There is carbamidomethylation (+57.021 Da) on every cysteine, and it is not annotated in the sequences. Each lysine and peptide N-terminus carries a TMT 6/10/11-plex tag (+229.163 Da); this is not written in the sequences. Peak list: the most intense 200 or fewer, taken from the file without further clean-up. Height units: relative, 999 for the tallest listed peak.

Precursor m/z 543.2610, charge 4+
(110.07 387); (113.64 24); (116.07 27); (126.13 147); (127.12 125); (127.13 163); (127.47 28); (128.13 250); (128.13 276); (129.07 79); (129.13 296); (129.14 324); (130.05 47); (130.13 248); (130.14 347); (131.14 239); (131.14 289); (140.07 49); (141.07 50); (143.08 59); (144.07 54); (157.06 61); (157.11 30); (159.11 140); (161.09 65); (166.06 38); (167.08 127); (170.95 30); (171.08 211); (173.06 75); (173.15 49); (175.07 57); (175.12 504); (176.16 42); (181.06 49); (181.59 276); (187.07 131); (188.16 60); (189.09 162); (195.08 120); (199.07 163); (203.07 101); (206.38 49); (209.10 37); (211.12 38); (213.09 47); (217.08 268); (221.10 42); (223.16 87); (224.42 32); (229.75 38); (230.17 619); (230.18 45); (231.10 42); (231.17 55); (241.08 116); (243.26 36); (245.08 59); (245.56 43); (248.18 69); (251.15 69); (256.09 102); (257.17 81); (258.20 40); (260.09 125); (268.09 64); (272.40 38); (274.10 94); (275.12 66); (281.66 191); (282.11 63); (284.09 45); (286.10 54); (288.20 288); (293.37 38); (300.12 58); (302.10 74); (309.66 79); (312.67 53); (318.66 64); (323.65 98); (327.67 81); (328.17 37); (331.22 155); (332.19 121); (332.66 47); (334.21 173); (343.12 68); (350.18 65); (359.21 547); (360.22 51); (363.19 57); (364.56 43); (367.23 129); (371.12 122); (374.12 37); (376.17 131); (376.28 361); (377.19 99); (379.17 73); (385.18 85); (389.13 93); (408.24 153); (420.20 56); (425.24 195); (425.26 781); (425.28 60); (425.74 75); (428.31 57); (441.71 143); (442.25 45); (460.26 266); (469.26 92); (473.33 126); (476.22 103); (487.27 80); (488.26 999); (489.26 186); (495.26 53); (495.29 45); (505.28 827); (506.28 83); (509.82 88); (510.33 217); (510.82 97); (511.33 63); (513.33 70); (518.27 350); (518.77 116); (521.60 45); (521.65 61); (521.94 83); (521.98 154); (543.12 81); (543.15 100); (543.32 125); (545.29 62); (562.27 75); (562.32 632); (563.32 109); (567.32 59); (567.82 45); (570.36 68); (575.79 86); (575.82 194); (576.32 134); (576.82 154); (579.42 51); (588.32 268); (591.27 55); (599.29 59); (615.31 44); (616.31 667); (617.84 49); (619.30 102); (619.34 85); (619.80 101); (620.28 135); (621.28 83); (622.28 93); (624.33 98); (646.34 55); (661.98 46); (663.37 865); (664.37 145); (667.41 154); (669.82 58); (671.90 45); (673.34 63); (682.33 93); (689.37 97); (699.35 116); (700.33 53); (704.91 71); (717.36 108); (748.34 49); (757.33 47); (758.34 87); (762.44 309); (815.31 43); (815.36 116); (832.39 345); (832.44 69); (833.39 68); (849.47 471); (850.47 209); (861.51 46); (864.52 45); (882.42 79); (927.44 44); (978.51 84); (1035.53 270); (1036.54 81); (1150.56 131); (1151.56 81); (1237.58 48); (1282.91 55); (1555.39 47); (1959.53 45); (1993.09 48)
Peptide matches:
#1 EEQTDTSDGESVTHHIR 0.99
Formula: C85[13C]4H141N26[15N]O36
Precursor error: +0.5 ppm
Bond coverage: 16 of 16
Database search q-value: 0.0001
Source protein: Guanine nucleotide-binding protein-like 1 (GNL1, A0A5G2QV73)
Position in protein: 99-115
Taxon: Sus scrofa
Peak assignments: 175.12: y1, 288.20: y2, 425.26: y3, 562.32: y4, 281.66: y4++, 663.37: y5, 332.19: y5++, 762.44: y6, 849.47: y7, 425.24: y7++, 978.51: y8, 1035.53: y9, 518.27: y9++, 1150.56: y10, 575.79: y10++, 1237.58: y11, 619.30: y11++, 669.82: y12++, 359.21: b1, 488.26: b2, 616.31: b3, 717.36: b4, 832.39: b5, 157.11: y1-H2O, 408.24: y3-NH3, 545.29: y4-NH3, 646.34: y5-NH3, 832.44: y7-NH3, 599.29: b3-NH3, 699.35: b4-H2O, 700.33: b4-NH3, 815.36: b5-NH3, 331.22: a1, 460.26: a2, 588.32: a3, 689.37: a4, 161.09: int(TS-CO), 171.08: int(TS-H2O), 173.06: int(DG), 175.07: int(SD-CO), 187.07: int(GE), 189.09: int(TS), 199.07: int(TD-H2O), 203.07: int(SD), 217.08: int(TD), 223.16: int(HI-CO), 251.15: int(HI), 256.09: int(GES-H2O), 260.09: int(SDG), 274.10: int(GES), 275.12: int(HH), 284.09: int(DGE-H2O), 302.10: int(DGE), 376.17: int(THH), 389.13: int(SDGE), 489.26: int(THHI), 110.07: imm H, 230.17: whole tag, 126.13: tag reporter, 127.12: tag reporter, 127.13: tag reporter, 128.13: tag reporter, 128.13: tag reporter, 129.13: tag reporter, 129.14: tag reporter, 130.13: tag reporter, 130.14: tag reporter, 131.14: tag reporter, 131.14: tag reporter, 231.17: whole tag isotope, 360.22: b1 isotope, 425.74: y7++ isotope, 518.77: y9++ isotope, 563.32: y4 isotope, 619.80: y11++ isotope, 664.37: y5 isotope, 833.39: b5 isotope, 850.47: y7 isotope, 1036.54: y9 isotope, 1151.56: y10 isotope
Probable co-eluting peptide: HQEEESETEEDEEDTPGHK, 5+, precursor 543.45. Ions: 376.28: y1, 495.29: b2, 513.33: y2, 570.36: y3, 624.33: b3, 667.41: y4, 882.42: b5

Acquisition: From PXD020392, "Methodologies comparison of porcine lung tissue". The biological source of the sample is Sus scrofa domesticus. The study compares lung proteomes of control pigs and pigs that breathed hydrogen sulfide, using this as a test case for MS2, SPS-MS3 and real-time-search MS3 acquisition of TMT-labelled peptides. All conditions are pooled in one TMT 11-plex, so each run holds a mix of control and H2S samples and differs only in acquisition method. Lung proteins extracted by boiling in SDS/NP-40 lysis buffer, BCA and in-gel quantitation, TMT 11-plex labelling, peptide fractionation, Orbitrap LC-MS with MS2, SPS-MS3 or RTS-MS3 acquisition. enzyme=trypsin. MS instrument: Orbitrap Fusion Lumos | fragmentation: HCD.